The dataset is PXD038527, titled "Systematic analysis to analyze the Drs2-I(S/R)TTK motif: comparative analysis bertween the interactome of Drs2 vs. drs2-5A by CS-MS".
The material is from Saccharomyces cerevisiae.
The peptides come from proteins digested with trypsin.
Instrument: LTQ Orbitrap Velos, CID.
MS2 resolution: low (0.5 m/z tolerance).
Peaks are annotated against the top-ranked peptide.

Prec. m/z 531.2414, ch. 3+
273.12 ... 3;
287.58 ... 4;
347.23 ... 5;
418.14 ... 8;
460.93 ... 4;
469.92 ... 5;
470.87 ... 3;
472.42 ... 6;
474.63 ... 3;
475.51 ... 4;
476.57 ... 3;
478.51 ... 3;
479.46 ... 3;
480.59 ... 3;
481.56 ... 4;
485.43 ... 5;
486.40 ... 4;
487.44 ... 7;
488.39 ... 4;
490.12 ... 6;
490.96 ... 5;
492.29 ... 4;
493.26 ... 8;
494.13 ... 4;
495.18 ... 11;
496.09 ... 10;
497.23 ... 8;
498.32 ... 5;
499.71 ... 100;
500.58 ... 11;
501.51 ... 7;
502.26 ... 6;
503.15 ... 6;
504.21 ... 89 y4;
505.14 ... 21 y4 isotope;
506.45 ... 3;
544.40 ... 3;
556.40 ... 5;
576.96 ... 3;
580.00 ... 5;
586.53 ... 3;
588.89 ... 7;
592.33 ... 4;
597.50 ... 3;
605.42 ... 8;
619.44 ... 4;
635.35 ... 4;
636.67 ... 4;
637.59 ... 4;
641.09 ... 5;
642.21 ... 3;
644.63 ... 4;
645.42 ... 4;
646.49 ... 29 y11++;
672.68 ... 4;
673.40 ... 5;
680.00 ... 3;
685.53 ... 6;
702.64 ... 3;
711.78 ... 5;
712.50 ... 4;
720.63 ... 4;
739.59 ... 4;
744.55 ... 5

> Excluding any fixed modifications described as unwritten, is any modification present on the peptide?
No, none.

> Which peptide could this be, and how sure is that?
NWDGRTDKDAEER - almost certain, 99%

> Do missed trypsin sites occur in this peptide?
Missed after R5 and K8; count 2.

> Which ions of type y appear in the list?
y4 and y11.

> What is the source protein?
Sterol 24-C-methyltransferase ERG6 (ERG6, P25087), residues 49 to 61.

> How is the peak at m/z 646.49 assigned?
Identity of m/z 646.49: y11++ - the last 11 residues (DGRTDKDAEER), charge 2+.